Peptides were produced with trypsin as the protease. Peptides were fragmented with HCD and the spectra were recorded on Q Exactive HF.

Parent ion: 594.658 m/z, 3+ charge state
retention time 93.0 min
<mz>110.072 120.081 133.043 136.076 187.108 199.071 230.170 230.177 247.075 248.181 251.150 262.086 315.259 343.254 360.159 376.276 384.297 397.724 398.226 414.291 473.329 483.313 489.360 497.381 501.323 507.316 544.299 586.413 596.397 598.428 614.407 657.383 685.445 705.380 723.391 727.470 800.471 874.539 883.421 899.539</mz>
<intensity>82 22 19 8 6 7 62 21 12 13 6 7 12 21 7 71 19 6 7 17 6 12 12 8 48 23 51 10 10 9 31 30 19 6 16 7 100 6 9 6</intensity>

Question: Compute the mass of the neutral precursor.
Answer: The neutral mass is 1780.952 Da, from (m/z − 1.00728) × 3.

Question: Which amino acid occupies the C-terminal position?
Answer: K, that is, lysine.

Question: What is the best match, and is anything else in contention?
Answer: [TMT6plex]-IASIADVC[Carbamidomethyl]ESMK[TMT6plex]
Confidence in the match: secure

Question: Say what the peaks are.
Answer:
| m/z | ion |
|---|---|
| 800.471 | b6 |
| 376.276 | y1 |
| 230.170 | whole tag |
| 501.323 | b3 |
| 614.407 | b4 |
| 507.316 | y2 |
| 343.254 | b1 |
| 685.445 | b5 |
| 133.043 | C(cam) immonium |
| 414.291 | b2 |
| 723.391 | y4 |
| 483.313 | b3-H2O |
| 315.259 | a1 |
| 596.397 | b4-H2O |
| 586.413 | a4 |
| 883.421 | y5 |
| 899.539 | b7 |
| 473.329 | a3 |
| 705.380 | y4-H2O |

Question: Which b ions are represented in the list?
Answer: b1, b2, b3, b4, b5, b6 and b7.

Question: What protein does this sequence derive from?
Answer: Hepatocyte nuclear factor 4-alpha (HNF4A, P41235), residues 181 to 192.

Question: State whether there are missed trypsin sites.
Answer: No missed sites.